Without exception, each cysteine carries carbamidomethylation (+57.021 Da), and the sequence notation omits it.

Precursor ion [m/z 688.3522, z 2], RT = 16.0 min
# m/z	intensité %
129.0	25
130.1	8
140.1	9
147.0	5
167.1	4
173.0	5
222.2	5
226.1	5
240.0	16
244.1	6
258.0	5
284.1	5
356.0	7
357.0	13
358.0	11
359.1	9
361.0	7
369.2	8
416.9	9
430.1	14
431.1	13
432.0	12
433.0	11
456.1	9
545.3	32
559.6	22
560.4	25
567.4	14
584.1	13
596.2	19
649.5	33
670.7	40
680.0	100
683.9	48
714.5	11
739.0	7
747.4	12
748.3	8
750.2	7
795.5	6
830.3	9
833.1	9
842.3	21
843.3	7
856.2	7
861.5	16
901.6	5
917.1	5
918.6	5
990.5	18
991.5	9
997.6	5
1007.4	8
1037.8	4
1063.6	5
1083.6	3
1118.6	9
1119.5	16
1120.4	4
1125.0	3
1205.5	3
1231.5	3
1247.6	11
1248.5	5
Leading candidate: KEKENGFSSPPR
Estimated confidence: 0.99
Formula: C59H94N18O20; Calculated monoisotopic mass: 1374.6892 Da; Precursor error: +0.5 ppm; Bond coverage: 7 of 11; Protein: DNA topoisomerase 1 (Top1, Q04750); Protein positions: 106-117; Organism: Mus musculus; Neutral mass: 1374.690 Da; Order not shown by the fragments: G6-S8, P10-R12
Assigned peaks:
b2-H2O	240.0
b2	258.0
y3 or b3-NH3	369.2
y4	456.1
y10²⁺	559.6
y7	747.4
y7 M+1	748.3
y8	861.5
y9	990.5
y9 M+1	991.5
b9	1007.4
y10	1118.6
y11	1247.6
y11 M+1	1248.5

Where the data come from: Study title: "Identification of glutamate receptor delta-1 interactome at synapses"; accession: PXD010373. Species sampled: Mus musculus. Digestion: trypsin. Mass spectrometer Orbitrap Fusion Lumos, fragmentation HCD. Expect fragment mass errors of up to 0.5 m/z.